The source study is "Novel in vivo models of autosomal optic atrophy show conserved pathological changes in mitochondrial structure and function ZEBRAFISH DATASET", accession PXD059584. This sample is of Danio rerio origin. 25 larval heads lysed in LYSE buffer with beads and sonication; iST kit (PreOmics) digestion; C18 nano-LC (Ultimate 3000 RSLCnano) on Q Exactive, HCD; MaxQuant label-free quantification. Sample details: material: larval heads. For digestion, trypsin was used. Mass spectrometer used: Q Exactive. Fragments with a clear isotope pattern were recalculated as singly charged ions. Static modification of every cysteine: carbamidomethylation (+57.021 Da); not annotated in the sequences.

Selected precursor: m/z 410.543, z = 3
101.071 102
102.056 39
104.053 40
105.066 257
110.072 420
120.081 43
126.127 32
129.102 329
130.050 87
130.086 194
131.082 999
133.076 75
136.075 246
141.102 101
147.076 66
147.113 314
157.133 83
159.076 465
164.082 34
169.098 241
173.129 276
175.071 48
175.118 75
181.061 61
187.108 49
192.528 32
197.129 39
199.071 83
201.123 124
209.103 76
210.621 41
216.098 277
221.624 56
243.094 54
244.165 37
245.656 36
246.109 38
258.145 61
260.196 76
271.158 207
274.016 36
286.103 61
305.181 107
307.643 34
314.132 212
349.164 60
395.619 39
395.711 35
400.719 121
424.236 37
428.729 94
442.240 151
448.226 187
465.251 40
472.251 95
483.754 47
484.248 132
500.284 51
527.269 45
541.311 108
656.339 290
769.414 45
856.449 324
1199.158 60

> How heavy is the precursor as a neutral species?
Subtract 1.00728 from the m/z and multiply the result by 3: 1228.607 Da.

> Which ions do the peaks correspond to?
m/z 101.071: immonium Q
m/z 110.072: immonium H
m/z 129.102: y1-H2O
m/z 130.086: y1-NH3
m/z 131.082: a2
m/z 147.113: y1
m/z 159.076: b2
m/z 173.129: internal-SI-CO
m/z 201.123: internal-SI
m/z 209.103: internal-HA
m/z 216.098: internal-SQ
m/z 221.624: y4 2+
m/z 246.109: b3
m/z 271.158: y5 2+
m/z 305.181: y3
m/z 428.729: y8 2+
m/z 442.240: y4
m/z 483.754: y9-H2O 2+
m/z 484.248: y9-NH3 2+
m/z 527.269: y10-H2O 2+
m/z 541.311: y5
m/z 656.339: y6
m/z 769.414: y7
m/z 856.449: y8

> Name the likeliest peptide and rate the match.
  SASQSIDVHASK (99%)

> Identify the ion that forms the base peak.
m/z 131.082, ion a2, the first 2 residues (SA), charge 1+, minus CO.

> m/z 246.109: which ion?
m/z 246.109 is due to b3, that is, the first 3 residues (SAS), charge 1+.

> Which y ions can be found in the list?
y1, y3, y4, y5, y6, y7 and y8.